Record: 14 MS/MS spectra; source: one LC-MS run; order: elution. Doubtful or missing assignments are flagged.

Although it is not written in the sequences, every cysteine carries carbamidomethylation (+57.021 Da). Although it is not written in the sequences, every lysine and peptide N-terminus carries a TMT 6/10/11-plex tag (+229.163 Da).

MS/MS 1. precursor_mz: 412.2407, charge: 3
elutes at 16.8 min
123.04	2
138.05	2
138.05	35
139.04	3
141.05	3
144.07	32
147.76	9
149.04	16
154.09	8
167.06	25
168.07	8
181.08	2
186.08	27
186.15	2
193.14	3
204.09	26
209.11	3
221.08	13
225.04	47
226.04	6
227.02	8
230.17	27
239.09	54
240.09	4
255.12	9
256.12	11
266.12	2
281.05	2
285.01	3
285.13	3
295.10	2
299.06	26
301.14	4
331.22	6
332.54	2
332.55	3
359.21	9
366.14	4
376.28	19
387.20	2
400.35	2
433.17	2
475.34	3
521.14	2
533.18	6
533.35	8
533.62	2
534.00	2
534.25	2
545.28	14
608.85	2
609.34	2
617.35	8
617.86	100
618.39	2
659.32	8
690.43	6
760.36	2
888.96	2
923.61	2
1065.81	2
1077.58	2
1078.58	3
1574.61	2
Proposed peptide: EADNTVK 90%
Elemental formula: C47[13C]8H93N11[15N]2O18; Mass error: +2.6 ppm; Matched intensity: 29%; Bonds covered: 5 of 6; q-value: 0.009; Source protein: Ephrin-B1 (EFNB1, P98172); Precursor neutral mass: 1233.700 Da; Order not shown by the fragments: A2-D3
Ion assignments:
| m/z | ion |
|---|---|
| 230.17 | intact tag |
| 331.22 | a1 |
| 359.21 | b1 |
| 376.28 | y1 |
| 475.34 | y2 |
| 545.28 | b3 |
| 617.86 | parent++ |
| 659.32 | b4 |
| 690.43 | y4 |
| 760.36 | b5 |

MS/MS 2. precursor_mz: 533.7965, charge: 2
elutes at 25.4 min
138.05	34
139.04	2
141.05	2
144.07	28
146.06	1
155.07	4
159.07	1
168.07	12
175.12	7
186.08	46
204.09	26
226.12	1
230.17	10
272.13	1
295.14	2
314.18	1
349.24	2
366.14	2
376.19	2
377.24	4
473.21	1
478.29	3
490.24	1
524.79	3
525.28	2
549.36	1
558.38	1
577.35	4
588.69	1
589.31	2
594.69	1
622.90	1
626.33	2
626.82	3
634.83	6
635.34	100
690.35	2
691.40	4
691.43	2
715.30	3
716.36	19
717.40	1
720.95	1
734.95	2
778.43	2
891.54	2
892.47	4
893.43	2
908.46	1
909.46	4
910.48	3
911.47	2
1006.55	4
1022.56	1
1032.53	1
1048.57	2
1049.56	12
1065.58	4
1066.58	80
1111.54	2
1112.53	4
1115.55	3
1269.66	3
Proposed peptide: FTVNSNR 90%
Elemental formula: C43[13C]4H76N13[15N]O14; Mass error: +1.4 ppm; Matched intensity: 28%; Bonds covered: 6 of 6; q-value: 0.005; Source protein: Polypeptide N-acetylgalactosaminyltransferase 5 (GALNT5, Q7Z7M9); Precursor neutral mass: 1065.578 Da; Order not shown by the fragments: none
Ion assignments:
| m/z | ion |
|---|---|
| 175.12 | y1 |
| 230.17 | intact tag |
| 272.13 | y2-NH3 |
| 349.24 | a1 |
| 376.19 | y3 |
| 377.24 | b1 |
| 473.21 | y4-NH3 |
| 478.29 | b2 |
| 490.24 | y4 |
| 524.79 | parent-H2O++ |
| 525.28 | parent-NH3++ |
| 549.36 | a3 |
| 577.35 | b3 |
| 589.31 | y5 |
| 690.35 | y6 |
| 691.40 | b4 |
| 778.43 | b5 |
| 892.47 | b6 |
| 1066.58 | parent |

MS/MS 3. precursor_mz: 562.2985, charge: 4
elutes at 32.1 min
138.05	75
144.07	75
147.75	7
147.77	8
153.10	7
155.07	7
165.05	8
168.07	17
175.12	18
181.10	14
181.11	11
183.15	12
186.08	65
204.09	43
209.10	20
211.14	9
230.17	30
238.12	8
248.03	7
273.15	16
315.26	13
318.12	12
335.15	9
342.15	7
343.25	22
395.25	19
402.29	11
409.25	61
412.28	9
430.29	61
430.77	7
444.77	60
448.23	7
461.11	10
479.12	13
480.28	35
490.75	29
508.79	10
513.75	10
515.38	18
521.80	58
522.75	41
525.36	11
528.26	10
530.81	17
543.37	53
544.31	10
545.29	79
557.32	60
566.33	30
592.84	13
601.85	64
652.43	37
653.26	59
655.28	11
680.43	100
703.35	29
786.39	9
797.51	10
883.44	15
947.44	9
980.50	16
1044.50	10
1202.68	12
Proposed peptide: LSLHHAATAAPPM(+15.99)GTPLCR 99%
Elemental formula: C94[13C]4H161N28[15N]O27S2; Mass error: -0.6 ppm; Matched intensity: 70%; Bonds covered: 16 of 18; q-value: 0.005; Source protein: Xylosyltransferase 2 (XYLT2, Q9H1B5); Precursor neutral mass: 2245.165 Da; Order not shown by the fragments: P12-M13, G14-T15
Ion assignments:
| m/z | ion |
|---|---|
| 175.12 | y1 |
| 181.11 | int(HA-CO) |
| 183.15 | int(PL-CO) |
| 209.10 | int(HA) |
| 211.14 | int(PL) |
| 230.17 | intact tag |
| 273.15 | y4++ |
| 315.26 | a1 |
| 318.12 | y2-NH3 |
| 335.15 | y2 |
| 342.15 | int(PPM(+15.99)) |
| 343.25 | b1 |
| 402.29 | a2 |
| 409.25 | b5++ |
| 412.28 | b2-H2O |
| 430.29 | b2 |
| 444.77 | b6++ |
| 448.23 | y3 |
| 480.28 | b7++ |
| 490.75 | y9-CH4SO++ |
| 513.75 | y9-H2O++ |
| 515.38 | a3 |
| 521.80 | b8-H2O++ |
| 522.75 | y9++ |
| 525.36 | b3-H2O |
| 528.26 | y4-NH3 |
| 530.81 | b8++ |
| 543.37 | b3 |
| 545.29 | y4 |
| 557.32 | b9-H2O++ |
| 566.33 | b9++ |
| 592.84 | b10-H2O++ |
| 601.85 | b10++ |
| 652.43 | a4 |
| 680.43 | b4 |
| 703.35 | y6 |
| 786.39 | y7-CH4SO |
| 883.44 | y8-CH4SO |
| 947.44 | y8 |
| 980.50 | y9-CH4SO |
| 1044.50 | y9 |
| 1202.68 | b10 |

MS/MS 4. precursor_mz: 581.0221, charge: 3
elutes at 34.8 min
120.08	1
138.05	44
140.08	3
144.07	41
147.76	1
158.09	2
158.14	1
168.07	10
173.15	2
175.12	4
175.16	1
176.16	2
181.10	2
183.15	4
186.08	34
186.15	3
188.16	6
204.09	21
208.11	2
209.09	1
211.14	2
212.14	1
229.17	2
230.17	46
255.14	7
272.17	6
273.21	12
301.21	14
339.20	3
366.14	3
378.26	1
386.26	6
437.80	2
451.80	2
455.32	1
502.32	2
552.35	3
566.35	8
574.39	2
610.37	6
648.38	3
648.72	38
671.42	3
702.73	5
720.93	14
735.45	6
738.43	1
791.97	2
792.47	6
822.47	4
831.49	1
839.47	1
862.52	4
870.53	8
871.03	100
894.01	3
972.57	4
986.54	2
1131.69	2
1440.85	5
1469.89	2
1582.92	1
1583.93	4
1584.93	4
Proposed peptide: APKFTQPLQPR 95%
Elemental formula: C75[13C]8H135N19[15N]2O19; Mass error: -0.4 ppm; Matched intensity: 46%; Bonds covered: 8 of 10; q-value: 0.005; Source protein: Discoidin, CUB and LCCL domain-containing protein 2 (DCBLD2, Q96PD2); Precursor neutral mass: 1740.044 Da; Order not shown by the fragments: P2-K3, P7-L8
Ion assignments:
| m/z | ion |
|---|---|
| 120.08 | F immonium |
| 158.09 | y1-NH3 |
| 175.12 | y1 |
| 230.17 | intact tag |
| 255.14 | y2-NH3 |
| 272.17 | y2 |
| 273.21 | a1 |
| 301.21 | b1 |
| 378.26 | b3++ |
| 451.80 | b4++ |
| 502.32 | b5++ |
| 566.35 | b6++ |
| 610.37 | y5 |
| 671.42 | b8++ |
| 720.93 | y10++ |
| 735.45 | b9++ |
| 738.43 | y6 |
| 839.47 | y7 |
| 871.03 | parent++ |
| 986.54 | y8 |
| 1131.69 | b6 |
| 1440.85 | y10 |
| 1469.89 | b9 |

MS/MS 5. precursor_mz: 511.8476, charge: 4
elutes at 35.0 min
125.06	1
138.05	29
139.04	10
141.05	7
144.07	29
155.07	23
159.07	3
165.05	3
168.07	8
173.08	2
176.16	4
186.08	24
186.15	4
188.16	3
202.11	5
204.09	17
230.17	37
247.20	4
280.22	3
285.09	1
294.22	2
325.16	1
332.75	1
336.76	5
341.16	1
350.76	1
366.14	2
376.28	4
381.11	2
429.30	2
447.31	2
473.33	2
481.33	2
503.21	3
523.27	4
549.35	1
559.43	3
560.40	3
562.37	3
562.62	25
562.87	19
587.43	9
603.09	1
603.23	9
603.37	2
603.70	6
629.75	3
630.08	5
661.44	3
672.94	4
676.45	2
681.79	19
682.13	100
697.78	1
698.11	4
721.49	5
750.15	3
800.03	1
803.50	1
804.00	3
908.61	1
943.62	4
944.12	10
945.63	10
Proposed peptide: KLPTKQTIAK 90%
Elemental formula: C83[13C]16H174N18[15N]4O22; Mass error: +1.1 ppm; Matched intensity: 33%; Bonds covered: 6 of 9; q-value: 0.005; Source protein: Heparan sulfate 2-O-sulfotransferase 1 (HS2ST1, Q7LGA3); Precursor neutral mass: 2043.361 Da; Order not shown by the fragments: P3-Q6
Ion assignments:
| m/z | ion |
|---|---|
| 230.17 | intact tag |
| 294.22 | b1++ |
| 350.76 | b2++ |
| 376.28 | y1 |
| 429.30 | y2-H2O |
| 447.31 | y2 |
| 559.43 | a1 |
| 560.40 | y3 |
| 587.43 | b1 |
| 661.44 | y4 |
| 672.94 | y8++ |
| 682.13 | parent+++ |

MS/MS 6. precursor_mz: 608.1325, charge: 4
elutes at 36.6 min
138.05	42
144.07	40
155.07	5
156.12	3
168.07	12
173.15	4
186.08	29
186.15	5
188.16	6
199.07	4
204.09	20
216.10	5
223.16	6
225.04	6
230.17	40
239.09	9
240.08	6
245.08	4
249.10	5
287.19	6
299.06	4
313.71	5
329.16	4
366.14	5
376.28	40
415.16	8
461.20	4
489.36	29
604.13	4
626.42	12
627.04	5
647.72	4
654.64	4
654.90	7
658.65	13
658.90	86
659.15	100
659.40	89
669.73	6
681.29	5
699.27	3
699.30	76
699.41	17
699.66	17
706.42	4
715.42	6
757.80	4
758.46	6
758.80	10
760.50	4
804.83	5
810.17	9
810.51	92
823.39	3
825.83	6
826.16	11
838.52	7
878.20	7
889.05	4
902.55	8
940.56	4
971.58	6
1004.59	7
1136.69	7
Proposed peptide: GIKTKSPFEQHIK 65%
Precursor neutral mass: 2428.501 Da
Ion assignments:
| m/z | ion |
|---|---|
| 230.17 | intact tag |
| 287.19 | b1 |
| 313.71 | y3++ |
| 376.28 | y1 |
| 489.36 | y2 |
| 626.42 | y3 |
| 647.72 | b11+++ |
| 810.51 | parent+++ |
| 838.52 | b9++ |
| 902.55 | b10++ |

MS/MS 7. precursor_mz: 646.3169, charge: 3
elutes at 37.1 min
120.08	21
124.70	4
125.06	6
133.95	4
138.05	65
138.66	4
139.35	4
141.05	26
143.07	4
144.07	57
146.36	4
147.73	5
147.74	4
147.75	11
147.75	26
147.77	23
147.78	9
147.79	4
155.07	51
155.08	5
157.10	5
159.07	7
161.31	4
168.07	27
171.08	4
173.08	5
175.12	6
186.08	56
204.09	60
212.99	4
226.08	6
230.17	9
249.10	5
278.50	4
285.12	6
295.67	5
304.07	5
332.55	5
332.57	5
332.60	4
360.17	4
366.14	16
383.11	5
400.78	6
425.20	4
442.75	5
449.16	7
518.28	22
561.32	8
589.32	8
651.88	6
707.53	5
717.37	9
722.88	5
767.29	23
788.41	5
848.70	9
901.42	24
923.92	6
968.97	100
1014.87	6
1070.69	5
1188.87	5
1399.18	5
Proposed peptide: GSSGAQATFPQGPSMER 90%
Elemental formula: C78[13C]4H130N23[15N]O28S; Mass error: -1.2 ppm; Matched intensity: 25%; Bonds covered: 6 of 16; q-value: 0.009; Source protein: Kunitz-type protease inhibitor 1 (SPINT1, O43278); Precursor neutral mass: 1935.929 Da; Order not shown by the fragments: G1-G4, T8-F9, P10-E16
Ion assignments:
| m/z | ion |
|---|---|
| 120.08 | F immonium |
| 175.12 | y1 |
| 230.17 | intact tag |
| 518.28 | b4 |
| 561.32 | a5 |
| 589.32 | b5 |
| 717.37 | b6 |
| 788.41 | b7 |
| 901.42 | y8 |
| 968.97 | parent++ |

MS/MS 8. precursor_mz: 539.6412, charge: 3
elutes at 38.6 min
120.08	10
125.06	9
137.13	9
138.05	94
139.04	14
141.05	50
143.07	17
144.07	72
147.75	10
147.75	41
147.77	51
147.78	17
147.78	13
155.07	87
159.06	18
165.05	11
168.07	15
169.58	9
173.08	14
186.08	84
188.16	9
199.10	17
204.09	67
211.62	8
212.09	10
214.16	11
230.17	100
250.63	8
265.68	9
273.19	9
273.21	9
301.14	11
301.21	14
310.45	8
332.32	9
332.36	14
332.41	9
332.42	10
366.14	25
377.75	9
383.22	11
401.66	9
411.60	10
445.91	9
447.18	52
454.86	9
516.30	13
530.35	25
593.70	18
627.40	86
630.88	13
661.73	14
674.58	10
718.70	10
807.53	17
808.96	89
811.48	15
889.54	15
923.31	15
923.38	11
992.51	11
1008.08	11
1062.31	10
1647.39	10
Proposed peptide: AQSMETLPPGK 90%
Elemental formula: C65[13C]8H123N15[15N]2O21S; Mass error: +0.5 ppm; Matched intensity: 23%; Bonds covered: 4 of 10; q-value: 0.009; Source protein: Polypeptide N-acetylgalactosaminyltransferase 2 (GALNT2, Q10471); Precursor neutral mass: 1615.902 Da; Order not shown by the fragments: Q2-S3, M4-L7, P9-K11
Ion assignments:
| m/z | ion |
|---|---|
| 230.17 | intact tag |
| 265.68 | y3++ |
| 273.21 | a1 |
| 301.21 | b1 |
| 516.30 | b3 |
| 530.35 | y3 |
| 627.40 | y4 |
| 808.96 | parent++ |

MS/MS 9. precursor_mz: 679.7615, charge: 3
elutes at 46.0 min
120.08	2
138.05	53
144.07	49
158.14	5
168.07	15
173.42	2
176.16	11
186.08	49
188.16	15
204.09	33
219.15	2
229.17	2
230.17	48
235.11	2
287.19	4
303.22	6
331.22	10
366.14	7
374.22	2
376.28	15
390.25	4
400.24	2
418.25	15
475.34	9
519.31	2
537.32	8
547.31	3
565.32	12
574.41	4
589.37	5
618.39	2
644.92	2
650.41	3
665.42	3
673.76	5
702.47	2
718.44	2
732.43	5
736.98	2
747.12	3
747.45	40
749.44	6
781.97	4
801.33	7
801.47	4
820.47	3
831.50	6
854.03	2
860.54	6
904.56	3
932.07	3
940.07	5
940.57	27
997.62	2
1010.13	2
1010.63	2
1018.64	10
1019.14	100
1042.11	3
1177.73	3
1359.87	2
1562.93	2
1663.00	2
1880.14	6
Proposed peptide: TSFIAAKGTQVVK 99%
Elemental formula: C85[13C]12H164N19[15N]3O24; Mass error: +1.2 ppm; Matched intensity: 43%; Bonds covered: 11 of 12; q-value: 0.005; Source protein: Polypeptide N-acetylgalactosaminyltransferase 5 (GALNT5, Q7Z7M9); Precursor neutral mass: 2036.263 Da; Order not shown by the fragments: G8-T9
Ion assignments:
| m/z | ion |
|---|---|
| 120.08 | F immonium |
| 230.17 | intact tag |
| 303.22 | a1 |
| 331.22 | b1 |
| 376.28 | y1 |
| 390.25 | a2 |
| 400.24 | b2-H2O |
| 418.25 | b2 |
| 475.34 | y2 |
| 537.32 | a3 |
| 547.31 | b3-H2O |
| 565.32 | b3 |
| 574.41 | y3 |
| 589.37 | b7++ |
| 644.92 | y8++ |
| 673.76 | parent-H2O+++ |
| 702.47 | y4 |
| 732.43 | b10++ |
| 736.98 | y10++ |
| 749.44 | b5 |
| 781.97 | b11++ |
| 820.47 | b6 |
| 831.50 | b12++ |
| 854.03 | y12++ |
| 860.54 | y6 |
| 1019.14 | parent++ |
| 1177.73 | b7 |
| 1359.87 | y9 |
| 1562.93 | b11 |

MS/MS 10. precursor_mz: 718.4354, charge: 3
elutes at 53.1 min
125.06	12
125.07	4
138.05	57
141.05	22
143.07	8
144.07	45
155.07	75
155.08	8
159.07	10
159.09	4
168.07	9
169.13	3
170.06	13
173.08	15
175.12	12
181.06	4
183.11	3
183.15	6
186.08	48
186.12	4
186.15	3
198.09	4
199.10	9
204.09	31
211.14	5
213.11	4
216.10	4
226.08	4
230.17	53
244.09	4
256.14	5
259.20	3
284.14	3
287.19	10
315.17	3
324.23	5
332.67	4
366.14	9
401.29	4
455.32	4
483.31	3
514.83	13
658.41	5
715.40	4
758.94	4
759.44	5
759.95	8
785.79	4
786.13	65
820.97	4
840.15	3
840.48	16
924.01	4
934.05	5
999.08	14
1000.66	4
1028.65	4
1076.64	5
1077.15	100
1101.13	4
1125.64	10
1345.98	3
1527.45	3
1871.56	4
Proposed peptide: GPVSTKPGSCPIILIR 90%
Elemental formula: C91[13C]8H171N23[15N]2O25S; Mass error: +1.7 ppm; Matched intensity: 28%; Bonds covered: 6 of 15; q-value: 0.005; Source protein: Elafin (PI3, P19957); Precursor neutral mass: 2152.284 Da; Order not shown by the fragments: P2-V3, S4-K6, P7-C10, P11-I13
Ion assignments:
| m/z | ion |
|---|---|
| 175.12 | y1 |
| 230.17 | intact tag |
| 259.20 | a1 |
| 287.19 | b1 |
| 401.29 | y3 |
| 455.32 | a3 |
| 483.31 | b3 |
| 514.83 | b6++ |
| 715.40 | b10++ |
| 934.05 | y15++ |
| 1000.66 | a6 |
| 1028.65 | b6 |
| 1077.15 | parent++ |
| 1125.64 | y10 |

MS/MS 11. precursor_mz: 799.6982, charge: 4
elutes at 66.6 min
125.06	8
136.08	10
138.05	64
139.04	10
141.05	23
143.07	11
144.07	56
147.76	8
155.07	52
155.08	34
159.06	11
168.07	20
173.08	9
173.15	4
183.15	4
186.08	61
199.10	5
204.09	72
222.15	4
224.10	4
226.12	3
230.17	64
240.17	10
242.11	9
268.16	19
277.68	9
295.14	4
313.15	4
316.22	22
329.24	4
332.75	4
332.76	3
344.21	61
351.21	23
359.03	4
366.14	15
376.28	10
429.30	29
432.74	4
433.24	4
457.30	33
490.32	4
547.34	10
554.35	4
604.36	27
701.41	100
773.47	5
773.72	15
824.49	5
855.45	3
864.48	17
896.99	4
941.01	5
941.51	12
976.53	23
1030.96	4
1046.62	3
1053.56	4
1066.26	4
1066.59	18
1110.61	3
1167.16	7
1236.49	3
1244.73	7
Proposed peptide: NLPPPLGGAAGHPGSAVSAAPGILYPGGNK 90%
Elemental formula: C139[13C]8H233N37[15N]2O40; Mass error: +1.0 ppm; Matched intensity: 46%; Bonds covered: 13 of 29; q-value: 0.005; Source protein: Dickkopf-related protein 1 (DKK1, O94907); Precursor neutral mass: 3194.764 Da; Order not shown by the fragments: P4-A9, A10-A19, P21-G22
Ion assignments:
| m/z | ion |
|---|---|
| 136.08 | Y immonium |
| 224.10 | int(PGS-H2O) |
| 226.12 | int(APG) |
| 230.17 | intact tag |
| 242.11 | int(PGS) |
| 268.16 | int(PLG) |
| 313.15 | int(PGSA) |
| 316.22 | a1 |
| 344.21 | b1 |
| 351.21 | y5++ |
| 376.28 | y1 |
| 429.30 | a2 |
| 432.74 | y6++ |
| 457.30 | b2 |
| 490.32 | y2 |
| 547.34 | y3 |
| 554.35 | b3 |
| 604.36 | y4 |
| 701.41 | y5 |
| 864.48 | y6 |
| 896.99 | b18-NH3++ |
| 941.01 | b19++ |
| 976.53 | b20++ |
| 1046.62 | b9 |
| 1053.56 | b22++ |
| 1244.73 | y10 |

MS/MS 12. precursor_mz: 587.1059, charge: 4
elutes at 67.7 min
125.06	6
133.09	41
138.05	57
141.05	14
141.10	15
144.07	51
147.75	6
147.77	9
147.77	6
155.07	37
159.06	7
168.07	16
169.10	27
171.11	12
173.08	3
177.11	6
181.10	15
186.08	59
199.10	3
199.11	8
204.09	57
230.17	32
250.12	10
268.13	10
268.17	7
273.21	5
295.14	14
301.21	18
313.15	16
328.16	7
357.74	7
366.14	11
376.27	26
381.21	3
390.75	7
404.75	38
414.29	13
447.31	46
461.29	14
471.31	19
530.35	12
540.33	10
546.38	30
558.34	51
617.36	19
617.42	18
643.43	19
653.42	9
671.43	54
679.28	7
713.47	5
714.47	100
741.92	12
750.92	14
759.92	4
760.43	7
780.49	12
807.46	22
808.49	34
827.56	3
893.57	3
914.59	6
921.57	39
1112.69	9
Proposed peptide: ALGSLHLPTNPTSLPAVAK 99%
Elemental formula: C101[13C]8H183N25[15N]2O29; Mass error: +2.6 ppm; Matched intensity: 64%; Bonds covered: 15 of 18; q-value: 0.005; Source protein: Lysosomal Pro-X carboxypeptidase (PRCP, P42785); Precursor neutral mass: 2344.394 Da; Order not shown by the fragments: P8-N10, P11-T12
Ion assignments:
| m/z | ion |
|---|---|
| 141.10 | int(PA-CO) |
| 169.10 | int(PA) |
| 171.11 | int(LG) |
| 181.10 | int(PT-H2O) |
| 199.11 | int(PT) |
| 230.17 | intact tag |
| 268.17 | int(PAV) |
| 273.21 | a1 |
| 295.14 | int(PTN-H2O) |
| 301.21 | b1 |
| 313.15 | int(PTN) |
| 357.74 | y5++ |
| 376.27 | y1 |
| 404.75 | b6++ |
| 414.29 | b2 |
| 447.31 | y2 |
| 461.29 | b7++ |
| 471.31 | b3 |
| 530.35 | a4 |
| 540.33 | b4-H2O |
| 546.38 | y3 |
| 558.34 | b4 |
| 617.36 | b10++ |
| 617.42 | y4 |
| 643.43 | a5 |
| 653.42 | b5-H2O |
| 671.43 | b5 |
| 714.47 | y5 |
| 750.92 | b13-H2O++ |
| 759.92 | b13++ |
| 760.43 | b13++ isotope |
| 780.49 | a6 |
| 807.46 | b14-H2O++ |
| 808.49 | b6 |
| 827.56 | y6 |
| 893.57 | a7 |
| 914.59 | y7 |
| 921.57 | b7 |
| 1112.69 | y9 |

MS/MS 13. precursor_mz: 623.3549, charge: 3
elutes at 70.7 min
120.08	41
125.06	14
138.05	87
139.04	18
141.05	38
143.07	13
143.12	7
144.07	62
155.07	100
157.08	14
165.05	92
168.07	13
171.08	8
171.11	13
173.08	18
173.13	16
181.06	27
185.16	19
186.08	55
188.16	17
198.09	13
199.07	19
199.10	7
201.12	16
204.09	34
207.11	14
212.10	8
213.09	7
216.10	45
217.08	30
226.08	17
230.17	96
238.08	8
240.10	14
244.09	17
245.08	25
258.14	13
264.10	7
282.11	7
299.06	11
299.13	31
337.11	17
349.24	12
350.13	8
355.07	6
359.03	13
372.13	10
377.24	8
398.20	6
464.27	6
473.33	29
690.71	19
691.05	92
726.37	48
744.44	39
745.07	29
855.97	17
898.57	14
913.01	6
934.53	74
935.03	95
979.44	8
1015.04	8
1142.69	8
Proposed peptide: FSFDIMPTARPK 55%
Precursor neutral mass: 1867.043 Da
Ion assignments:
| m/z | ion |
|---|---|
| 120.08 | F immonium |
| 230.17 | intact tag |
| 349.24 | a1 |
| 377.24 | b1 |
| 464.27 | b2 |
| 473.33 | y2 |
| 726.37 | b4 |
| 898.57 | y6 |
| 934.53 | parent++ |
| 935.03 | parent++ isotope |
| 1142.69 | y8 |

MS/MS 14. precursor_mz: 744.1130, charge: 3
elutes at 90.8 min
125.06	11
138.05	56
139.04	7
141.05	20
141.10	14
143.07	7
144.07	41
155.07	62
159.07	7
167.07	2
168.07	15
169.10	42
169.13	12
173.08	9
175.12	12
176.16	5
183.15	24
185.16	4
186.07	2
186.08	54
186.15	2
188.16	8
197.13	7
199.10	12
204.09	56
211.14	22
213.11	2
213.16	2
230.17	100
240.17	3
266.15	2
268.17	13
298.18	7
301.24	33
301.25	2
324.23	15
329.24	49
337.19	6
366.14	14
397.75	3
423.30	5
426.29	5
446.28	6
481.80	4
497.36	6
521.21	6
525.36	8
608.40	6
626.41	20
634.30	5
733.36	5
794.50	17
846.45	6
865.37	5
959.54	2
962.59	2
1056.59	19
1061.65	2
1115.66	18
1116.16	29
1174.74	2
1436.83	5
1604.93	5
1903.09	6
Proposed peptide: VPVTPAPAVIPILVIACDR 99%
Elemental formula: C100[13C]4H177N24[15N]O26S; Mass error: +2.2 ppm; Matched intensity: 43%; Bonds covered: 14 of 18; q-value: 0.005; Source protein: Alpha-1,3-mannosyl-glycoprotein 2-beta-N-acetylglucosaminyltransferase (MGAT1, P26572); Precursor neutral mass: 2229.317 Da; Order not shown by the fragments: P5-A6, P7-A8, A16-D18
Ion assignments:
| m/z | ion |
|---|---|
| 175.12 | y1 |
| 230.17 | intact tag |
| 266.15 | int(PAP) |
| 268.17 | int(PAV) |
| 298.18 | int(PVT) |
| 301.24 | a1 |
| 324.23 | int(IPI) |
| 329.24 | b1 |
| 337.19 | int(PAPA) |
| 423.30 | int(VIPI) |
| 426.29 | b2 |
| 497.36 | a3 |
| 521.21 | y4 |
| 525.36 | b3 |
| 608.40 | b4-H2O |
| 626.41 | b4 |
| 634.30 | y5 |
| 733.36 | y6 |
| 794.50 | b6 |
| 846.45 | y7 |
| 959.54 | y8 |
| 962.59 | b8 |
| 1056.59 | y9 |
| 1061.65 | b9 |
| 1115.66 | parent++ |
| 1116.16 | parent++ isotope |
| 1174.74 | b10 |
| 1436.83 | y13 |
| 1604.93 | y15 |

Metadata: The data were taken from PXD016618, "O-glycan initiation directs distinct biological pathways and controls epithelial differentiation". The sample was sourced from Homo sapiens. The study asks which biological pathways depend on each of the three main O-glycan initiating enzymes (GalNAc-T1, T2, T3) in keratinocytes. Isogenic HaCaT knockout lines were compared with wild type using transcriptomics, phosphoproteomics and differential O-glycoproteomics. These runs are high pH fractions of one TMT10plex-labelled mix of wild type and knockout clones, enriched for O-glycopeptides by Jacalin lectin. Reduction, alkylation, tryptic digestion, neuraminidase desialylation, TMT10plex labelling of wild type and GALNT1/2/3 knockout clones, Jacalin lectin weak affinity enrichment, high pH fractionation; nanoLC on Orbitrap Fusion with HCD/ETD fragmentation. Sample details: run type: fraction series; strain: HaCaT; material: keratinocyte cell line; extract: Jacalin lectin enriched desialylated O-glycopeptides; method: TMT10plex, Orbitrap Fusion, HCD/ETD; mixed conditions: wild type, GALNT1 knockout, GALNT2 knockout, GALNT3 knockout (three clones each); fraction: high pH fraction 8. Protein cleavage by trypsin.